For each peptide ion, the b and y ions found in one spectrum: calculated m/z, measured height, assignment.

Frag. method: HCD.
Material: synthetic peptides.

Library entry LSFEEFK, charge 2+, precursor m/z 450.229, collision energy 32
147.113 14 y(1)
201.123 20 b(2)
294.181 58 y(2)
350.171 3 y(5)++
423.224 20 y(3)
552.266 26 y(4)
699.335 57 y(5)
786.367 100 y(6)

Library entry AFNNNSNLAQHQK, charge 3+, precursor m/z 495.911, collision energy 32
147.113 14 y(1)
219.113 49 b(2)
270.648 2 y(4)++
275.171 28 y(2)
306.167 9 y(5)++
333.156 5 b(3)
362.709 7 y(6)++
412.230 58 y(3)
419.730 6 y(7)++
447.199 3 b(4)
463.246 18 y(8)++
520.268 25 y(9)++
540.289 38 y(4)
561.242 4 b(5)
577.289 41 y(10)++
611.326 100 y(5)
634.311 86 y(11)++
648.274 4 b(6)
707.845 13 y(12)++
724.410 34 y(6)
762.317 3 b(7)
838.453 34 y(7)
875.401 2 b(8)
925.485 39 y(8)
1039.528 22 y(9)
1153.571 2 y(10)

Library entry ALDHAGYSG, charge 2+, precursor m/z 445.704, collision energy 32
163.071 100 y(2)
185.128 9 b(2)
300.155 1 b(3)
326.135 2 y(3)
408.188 3 b(8)++
437.214 25 b(4)
454.193 1 y(5)
508.251 25 b(5)
565.273 70 b(6)
591.252 5 y(6)
706.279 15 y(7)
728.336 43 b(7)
815.368 3 b(8)
819.363 4 y(8)

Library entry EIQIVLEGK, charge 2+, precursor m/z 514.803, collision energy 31
147.113 6 y(1)
204.134 58 y(2)
243.134 18 b(2)
273.168 4 y(5)++
333.177 43 y(3)
371.193 16 b(3)
393.740 2 y(7)++
446.261 84 y(4)
484.277 3 b(4)
545.329 100 y(5)
583.345 4 b(5)
658.413 82 y(6)
786.472 56 y(7)

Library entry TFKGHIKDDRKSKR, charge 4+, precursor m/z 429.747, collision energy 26
175.119 7 y(1)
249.123 7 b(2)
286.153 2 b(5)++
337.725 7 y(5)++
382.563 16 y(9)+++
395.238 60 y(6)++
400.216 2 b(10)+++
428.249 2 y(10)+++
447.257 12 y(11)+++
452.752 12 y(7)++
464.256 23 b(8)++
489.955 100 y(12)+++
514.623 5 b(13)+++
516.799 21 y(8)++
521.769 2 b(9)++
538.978 30 y(13)+++
571.299 9 b(5)
573.341 9 y(9)++
670.381 7 y(11)++

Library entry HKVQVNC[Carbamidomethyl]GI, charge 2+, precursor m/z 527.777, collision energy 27
132.102 27 y(1)
189.123 36 y(2)
266.161 35 b(2)
349.154 100 y(3)
353.703 17 b(6)++
365.230 20 b(3)
433.719 57 b(7)++
462.229 56 b(8)++
463.197 37 y(4)
493.288 37 b(4)
562.265 17 y(5)
592.357 65 b(5)
706.399 77 b(6)
789.392 11 y(7)
866.430 24 b(7)
917.487 19 y(8)
923.452 30 b(8)

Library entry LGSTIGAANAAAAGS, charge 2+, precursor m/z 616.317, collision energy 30
106.050 49 y(1)
163.071 100 y(2)
171.113 23 b(2)
234.108 42 y(3)
258.145 12 b(3)
305.146 21 y(4)
359.193 26 b(4)
376.183 14 y(5)
447.220 10 y(6)
472.277 19 b(5)
600.335 11 b(7)
632.300 8 y(8)
785.415 25 b(9)
856.452 58 b(10)
927.489 68 b(11)
998.527 38 b(12)

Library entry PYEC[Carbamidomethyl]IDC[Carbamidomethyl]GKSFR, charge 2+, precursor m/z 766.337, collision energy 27
175.119 36 y(1)
261.123 63 b(2)
322.187 7 y(2)
390.166 55 b(3)
409.219 34 y(3)
550.197 37 b(4)
571.758 21 y(9)++
594.336 22 y(5)
636.279 82 y(10)++
663.281 14 b(5)
717.811 72 y(11)++
754.366 87 y(6)
778.308 53 b(6)
869.393 100 y(7)
982.477 44 y(8)
1123.455 9 b(9)
1142.508 69 y(9)
1271.551 88 y(10)
1434.614 29 y(11)

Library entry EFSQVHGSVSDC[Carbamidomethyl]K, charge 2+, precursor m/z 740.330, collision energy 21
307.143 100 y(2)
602.275 33 y(11)++
752.324 33 y(7)
889.383 67 y(8)
1173.517 67 b(11)

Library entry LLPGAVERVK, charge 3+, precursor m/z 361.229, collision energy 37
147.113 7 y(1)
227.175 8 b(2)
246.181 5 y(2)
315.700 6 y(5)++
351.219 3 y(6)++
379.730 6 y(7)++
402.282 15 y(3)
428.256 8 y(8)++
531.325 30 y(4)
701.430 24 y(6)
758.452 100 y(7)